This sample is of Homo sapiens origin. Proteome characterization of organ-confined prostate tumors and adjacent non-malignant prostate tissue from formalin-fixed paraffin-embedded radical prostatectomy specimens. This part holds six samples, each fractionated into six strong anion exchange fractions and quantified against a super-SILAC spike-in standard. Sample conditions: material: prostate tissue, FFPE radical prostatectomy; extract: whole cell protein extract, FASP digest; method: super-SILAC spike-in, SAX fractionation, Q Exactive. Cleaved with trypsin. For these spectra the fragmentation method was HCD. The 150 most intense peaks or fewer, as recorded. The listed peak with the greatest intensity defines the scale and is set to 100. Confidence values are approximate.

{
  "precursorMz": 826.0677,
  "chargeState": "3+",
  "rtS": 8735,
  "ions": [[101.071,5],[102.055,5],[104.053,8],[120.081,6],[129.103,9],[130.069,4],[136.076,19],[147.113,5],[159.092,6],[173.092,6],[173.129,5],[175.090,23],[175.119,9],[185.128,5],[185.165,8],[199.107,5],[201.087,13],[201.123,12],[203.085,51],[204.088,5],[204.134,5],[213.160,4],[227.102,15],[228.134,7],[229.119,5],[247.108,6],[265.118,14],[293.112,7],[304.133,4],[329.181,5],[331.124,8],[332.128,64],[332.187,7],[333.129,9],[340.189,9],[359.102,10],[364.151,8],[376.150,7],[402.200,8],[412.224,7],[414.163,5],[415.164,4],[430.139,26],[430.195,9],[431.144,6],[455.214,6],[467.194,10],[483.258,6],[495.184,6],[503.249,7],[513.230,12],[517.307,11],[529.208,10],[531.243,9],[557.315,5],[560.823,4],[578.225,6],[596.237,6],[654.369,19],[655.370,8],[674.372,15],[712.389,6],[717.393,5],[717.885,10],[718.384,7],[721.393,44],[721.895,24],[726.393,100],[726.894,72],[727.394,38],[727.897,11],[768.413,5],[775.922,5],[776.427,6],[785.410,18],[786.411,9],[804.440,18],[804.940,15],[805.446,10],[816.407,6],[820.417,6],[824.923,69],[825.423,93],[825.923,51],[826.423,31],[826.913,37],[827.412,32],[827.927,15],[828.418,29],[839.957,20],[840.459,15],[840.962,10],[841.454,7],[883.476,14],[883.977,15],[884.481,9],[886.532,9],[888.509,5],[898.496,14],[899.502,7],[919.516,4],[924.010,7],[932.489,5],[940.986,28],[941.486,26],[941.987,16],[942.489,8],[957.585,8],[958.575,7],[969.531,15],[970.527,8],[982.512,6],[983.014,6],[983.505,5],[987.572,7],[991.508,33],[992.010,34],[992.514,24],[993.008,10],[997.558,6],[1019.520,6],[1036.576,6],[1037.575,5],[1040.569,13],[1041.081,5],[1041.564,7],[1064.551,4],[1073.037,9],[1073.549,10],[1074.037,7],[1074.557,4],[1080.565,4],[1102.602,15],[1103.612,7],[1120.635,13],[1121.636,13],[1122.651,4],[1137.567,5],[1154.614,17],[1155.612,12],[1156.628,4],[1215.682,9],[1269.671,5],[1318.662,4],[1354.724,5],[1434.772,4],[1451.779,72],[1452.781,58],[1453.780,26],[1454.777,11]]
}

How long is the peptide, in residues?
23 residues long.

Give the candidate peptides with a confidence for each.
MAEYTN[Deamidated]SAGVPSLNAALMHTLQR 0.99

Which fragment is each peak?
175.119: y1
517.307: y4
654.369: y5
785.410: y6
898.496: y7
969.531: y8
1040.569: y9
1154.614: y10
1354.724: y12
1451.779: y13
726.393: y13++
775.922: y14++
804.440: y15++
839.957: y16++
883.476: y17++
940.986: y18++
991.508: y19++
1073.037: y20++
1137.567: y21++
203.085: b2
332.128: b3
596.237: b5
717.393: y13-H2O++
717.885: y13-NH3++
982.512: y19-H2O++
578.225: b5-H2O
175.090: a2
304.133: a3
173.092: internal AE-CO
173.129: internal SL-CO
185.128: internal AL
201.087: internal AE
201.123: internal SL
228.134: internal LN
247.108: internal YT-H2O
265.118: internal YT
293.112: internal EY
331.124: internal N[Deamidated]SAG
364.151: internal AEY
483.258: internal PSLNA
101.071: imm(Q)
102.055: imm(E)
104.053: imm(M)
136.076: imm(Y)
204.088: b2 isotope
333.129: b3 isotope
655.370: y5 isotope
718.384: y13-NH3++ isotope
726.894: y13++ isotope
727.394: y13++ 2nd isotope
727.897: y13++ 3rd isotope
776.427: y14++ isotope
786.411: y6 isotope
804.940: y15++ isotope
805.446: y15++ 2nd isotope
840.459: y16++ isotope
840.962: y16++ 2nd isotope
883.977: y17++ isotope
884.481: y17++ 2nd isotope
899.502: y7 isotope
941.486: y18++ isotope
941.987: y18++ 2nd isotope
942.489: y18++ 3rd isotope
970.527: y8 isotope
983.014: y19-H2O++ isotope
992.010: y19++ isotope
992.514: y19++ 2nd isotope
993.008: y19++ 3rd isotope
1041.564: y9 isotope
1155.612: y10 isotope
1452.781: y13 isotope
1453.780: y13 2nd isotope
1454.777: y13 3rd isotope